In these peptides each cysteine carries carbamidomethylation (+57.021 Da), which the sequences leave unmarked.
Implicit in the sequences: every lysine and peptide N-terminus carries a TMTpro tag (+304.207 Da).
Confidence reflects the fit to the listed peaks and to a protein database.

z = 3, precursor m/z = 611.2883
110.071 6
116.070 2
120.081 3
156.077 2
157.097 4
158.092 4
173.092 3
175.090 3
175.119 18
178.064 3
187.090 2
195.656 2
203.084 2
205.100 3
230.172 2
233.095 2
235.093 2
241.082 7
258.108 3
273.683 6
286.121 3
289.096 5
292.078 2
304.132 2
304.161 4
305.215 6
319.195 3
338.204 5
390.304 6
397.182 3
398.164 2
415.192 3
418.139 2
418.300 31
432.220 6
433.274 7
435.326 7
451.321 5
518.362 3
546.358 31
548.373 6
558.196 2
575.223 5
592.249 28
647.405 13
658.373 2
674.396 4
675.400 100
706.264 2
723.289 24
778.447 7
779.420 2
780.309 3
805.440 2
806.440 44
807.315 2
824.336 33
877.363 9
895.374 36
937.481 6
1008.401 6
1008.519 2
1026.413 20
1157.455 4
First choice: LQEMMATMCQER
Match confidence: very strong
Mods: only the fixed ones; Chemical formula: C67[13C]7H127N19[15N]2O24S4; Calculated mass: 1830.8421 Da; Mass error: +0.5 ppm; Neutral mass: 1830.843 Da; Residues whose order the peaks leave open: none
What each peak is: 158.092 y1-NH3; 173.092 internal-AT; 175.090 internal-MA-CO; 175.119 y1; 203.084 internal-MA; 205.100 internal-TM-CO; 233.095 internal-TM; 258.108 internal-QE; 286.121 internal-MAT-H2O; 289.096 internal-CQ; 292.078 internal-MC; 304.132 internal-MAT; 304.161 y2; 305.215 tag ion; 390.304 a1; 415.192 y3-NH3; 418.139 internal-CQE; 418.300 b1; 432.220 y3; 518.362 a2; 546.358 b2; 575.223 y4-NH3; 592.249 y4; 647.405 a3; 658.373 b3-NH3; 675.400 b3; 706.264 y5-NH3; 723.289 y5; 778.447 a4; 806.440 b4; 807.315 y6-NH3; 824.336 y6; 877.363 y7-H2O; 895.374 y7; 937.481 b5; 1008.401 y8-H2O; 1008.519 b6; 1026.413 y8; 1157.455 y9

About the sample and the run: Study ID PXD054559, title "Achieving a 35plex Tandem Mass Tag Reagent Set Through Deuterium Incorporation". The sample analysed here came from Homo sapiens. The proteins had been digested by trypsin. For these spectra the fragmentation method was HCD.